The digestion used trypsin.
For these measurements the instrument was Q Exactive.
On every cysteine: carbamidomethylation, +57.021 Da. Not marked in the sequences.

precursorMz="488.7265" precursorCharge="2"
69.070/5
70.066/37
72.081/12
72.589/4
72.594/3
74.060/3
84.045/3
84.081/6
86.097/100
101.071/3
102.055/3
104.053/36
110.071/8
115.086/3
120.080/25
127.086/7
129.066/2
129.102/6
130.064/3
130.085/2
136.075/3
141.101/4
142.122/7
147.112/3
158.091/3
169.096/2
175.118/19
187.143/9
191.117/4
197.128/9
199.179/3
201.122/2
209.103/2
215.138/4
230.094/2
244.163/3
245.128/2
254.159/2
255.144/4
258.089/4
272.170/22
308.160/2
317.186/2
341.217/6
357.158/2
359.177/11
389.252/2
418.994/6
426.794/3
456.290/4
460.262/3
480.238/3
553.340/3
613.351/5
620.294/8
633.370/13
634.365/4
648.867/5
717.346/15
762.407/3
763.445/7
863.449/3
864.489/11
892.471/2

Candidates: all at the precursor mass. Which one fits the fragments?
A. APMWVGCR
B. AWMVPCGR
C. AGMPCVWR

C; AGMPCVWR.

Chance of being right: 0.99
Identified fragments: 175.118 (y1), 460.262 (y3), 620.294 (y4), 717.346 (y5), 359.177 (y5(2+)), 129.066 (b2), 357.158 (b4), 158.091 (y1-NH3), 101.071 (a2), 70.066 (immonium P), 72.081 (immonium V), 104.053 (immonium M)